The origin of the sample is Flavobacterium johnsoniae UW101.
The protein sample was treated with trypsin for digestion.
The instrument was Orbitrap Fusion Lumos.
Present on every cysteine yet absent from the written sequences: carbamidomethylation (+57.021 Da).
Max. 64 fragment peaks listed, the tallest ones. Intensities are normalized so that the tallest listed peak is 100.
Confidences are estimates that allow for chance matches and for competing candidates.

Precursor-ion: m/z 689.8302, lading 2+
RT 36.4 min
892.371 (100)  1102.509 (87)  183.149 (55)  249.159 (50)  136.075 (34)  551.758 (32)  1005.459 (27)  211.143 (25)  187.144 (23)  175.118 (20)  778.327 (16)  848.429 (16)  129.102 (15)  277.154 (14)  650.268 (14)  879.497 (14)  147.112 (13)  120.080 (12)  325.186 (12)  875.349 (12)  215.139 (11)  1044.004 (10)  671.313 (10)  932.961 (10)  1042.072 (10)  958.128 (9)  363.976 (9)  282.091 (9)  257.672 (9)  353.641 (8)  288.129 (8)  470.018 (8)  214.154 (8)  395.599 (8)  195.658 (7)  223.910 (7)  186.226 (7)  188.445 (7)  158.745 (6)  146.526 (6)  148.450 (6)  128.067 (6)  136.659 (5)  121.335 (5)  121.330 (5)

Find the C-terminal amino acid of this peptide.
R = arginine.

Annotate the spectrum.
[(136.075, "immonium Y"), (175.118, "y1"), (183.149, "internal LP-CO"), (211.143, "internal LP"), (249.159, "a2"), (277.154, "b2"), (325.186, "internal PIN"), (551.758, "y8^2"), (650.268, "y4"), (778.327, "y5"), (875.349, "y6-NH3"), (892.371, "y6"), (1005.459, "y7"), (1102.509, "y8")]

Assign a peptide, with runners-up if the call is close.
YLPINQECWR
Est. probability: 99%

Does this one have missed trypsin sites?
Missed cleavages: none.

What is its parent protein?
HAD-superfamily hydrolase, subfamily IA, variant 1 (Fjoh_0412, A5FMW4), residues 47 to 56.

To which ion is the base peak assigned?
Peak m/z 892.371 -> y6: the last 6 residues (NQECWR), charge 1+.